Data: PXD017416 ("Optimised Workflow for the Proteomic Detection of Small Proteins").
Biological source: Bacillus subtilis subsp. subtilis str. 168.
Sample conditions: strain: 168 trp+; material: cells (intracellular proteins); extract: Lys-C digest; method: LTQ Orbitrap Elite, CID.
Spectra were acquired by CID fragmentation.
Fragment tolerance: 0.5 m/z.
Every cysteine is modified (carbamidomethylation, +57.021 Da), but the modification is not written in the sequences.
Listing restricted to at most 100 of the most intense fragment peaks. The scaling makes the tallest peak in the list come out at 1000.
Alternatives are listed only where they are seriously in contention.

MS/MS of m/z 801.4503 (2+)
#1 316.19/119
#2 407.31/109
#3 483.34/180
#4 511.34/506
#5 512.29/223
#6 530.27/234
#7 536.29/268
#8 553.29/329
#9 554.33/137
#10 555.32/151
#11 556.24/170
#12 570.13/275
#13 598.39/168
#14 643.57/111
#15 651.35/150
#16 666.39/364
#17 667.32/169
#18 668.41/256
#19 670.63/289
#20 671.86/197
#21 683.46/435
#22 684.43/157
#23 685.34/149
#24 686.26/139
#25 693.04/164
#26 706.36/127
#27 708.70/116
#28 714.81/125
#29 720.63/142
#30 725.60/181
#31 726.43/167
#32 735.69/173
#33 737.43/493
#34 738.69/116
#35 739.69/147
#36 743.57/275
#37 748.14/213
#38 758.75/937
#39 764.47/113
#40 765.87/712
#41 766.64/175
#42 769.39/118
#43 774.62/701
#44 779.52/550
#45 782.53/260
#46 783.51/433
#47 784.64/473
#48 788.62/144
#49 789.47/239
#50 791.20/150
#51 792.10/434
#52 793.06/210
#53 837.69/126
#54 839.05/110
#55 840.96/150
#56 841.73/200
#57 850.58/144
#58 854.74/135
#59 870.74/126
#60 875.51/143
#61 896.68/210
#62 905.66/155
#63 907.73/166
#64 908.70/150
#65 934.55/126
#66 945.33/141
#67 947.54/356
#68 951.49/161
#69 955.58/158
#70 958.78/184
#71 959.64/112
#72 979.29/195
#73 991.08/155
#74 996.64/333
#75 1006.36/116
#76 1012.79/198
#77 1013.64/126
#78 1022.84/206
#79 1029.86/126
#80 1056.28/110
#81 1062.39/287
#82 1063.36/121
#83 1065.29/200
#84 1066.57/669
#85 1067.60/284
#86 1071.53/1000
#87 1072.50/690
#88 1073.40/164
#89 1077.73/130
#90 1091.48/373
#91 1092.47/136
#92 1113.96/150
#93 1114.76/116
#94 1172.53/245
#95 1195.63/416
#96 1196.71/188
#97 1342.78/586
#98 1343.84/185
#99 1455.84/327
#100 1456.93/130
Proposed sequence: RAAIVPELTDEFIK 0.99
Elemental formula: C73H120N18O22
Mass error: +2.2 ppm
Explained intensity: 25%
Backbone bonds with an ion: 8 of 13
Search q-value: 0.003
Protein: ATP synthase subunit delta (atpH, P37811)
Protein positions: 85-98
Cleavage: one end was not made by the enzyme
Residues the ladder does not order: R1-V5, P6-E7
Marked peaks: y3 407.31; y4 536.29; y5 651.35; y9 1091.48; b5 511.34; b7 737.43; b8 850.58; b9 951.49; b10 1066.57; b11 1195.63; b12 1342.78; b13 1455.84; b9-NH3 934.55; a5 483.34; prec-H2O++ 792.10; b5 M+1 512.29; b10 M+1 1067.60; y9 M+1 1092.47; b11 M+1 1196.71; b12 M+1 1343.84; b13 M+1 1456.93